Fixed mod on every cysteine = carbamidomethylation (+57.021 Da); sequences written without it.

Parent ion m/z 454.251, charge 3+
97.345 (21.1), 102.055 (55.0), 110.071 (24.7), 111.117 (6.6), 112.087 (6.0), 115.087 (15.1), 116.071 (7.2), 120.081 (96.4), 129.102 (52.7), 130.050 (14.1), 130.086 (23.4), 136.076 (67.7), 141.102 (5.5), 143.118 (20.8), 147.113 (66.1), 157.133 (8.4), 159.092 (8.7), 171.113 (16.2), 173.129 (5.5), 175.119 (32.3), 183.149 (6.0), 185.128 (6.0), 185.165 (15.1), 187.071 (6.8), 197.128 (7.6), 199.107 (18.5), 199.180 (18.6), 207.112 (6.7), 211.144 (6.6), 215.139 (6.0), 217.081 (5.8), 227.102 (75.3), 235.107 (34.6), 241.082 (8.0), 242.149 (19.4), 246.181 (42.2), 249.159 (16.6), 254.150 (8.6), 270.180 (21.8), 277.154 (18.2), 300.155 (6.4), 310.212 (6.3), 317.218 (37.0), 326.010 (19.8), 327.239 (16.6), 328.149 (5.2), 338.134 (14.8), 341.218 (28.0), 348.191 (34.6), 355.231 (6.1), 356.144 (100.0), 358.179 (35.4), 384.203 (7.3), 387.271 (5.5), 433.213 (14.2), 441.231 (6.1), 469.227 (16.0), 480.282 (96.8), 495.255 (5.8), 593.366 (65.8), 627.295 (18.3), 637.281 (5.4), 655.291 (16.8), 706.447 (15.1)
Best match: EGLPEEIIYAVK
Chance of being right: 99%
Close rivals: -
Modified residues: none
Formula: C63H101N13O20
Calculated mass: 1359.7286 Da
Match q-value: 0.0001
Precursor neutral mass: 1359.731 Da
Residues the ladder does not order: E1-G2, P4-E6
Peak assignments: 147.113 -> y1, 246.181 -> y2, 317.218 -> y3, 480.282 -> y4, 593.366 -> y5, 706.447 -> y6, 187.071 -> b2, 300.155 -> b3, 655.291 -> b6, 129.102 -> y1-H2O, 130.086 -> y1-NH3, 637.281 -> b6-H2O, 102.055 -> a1, 627.295 -> a6, 338.134 -> PEE-H2O internal, 348.191 -> IYA internal, 356.144 -> PEE internal, 469.227 -> LPEE internal, 136.076 -> immonium Y

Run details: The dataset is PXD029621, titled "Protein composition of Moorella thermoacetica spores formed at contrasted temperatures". Species sampled: Moorella thermoacetica ATCC 39073. Conditions of this sample: strain: ATCC 39073; material: spores; treatment: sporulation at 55 °C; medium: meat liver agar; extract: total spore protein extract. The peptides result from digestion with trypsin. The instrument was Exactive Plus, and the fragmentation method was HCD.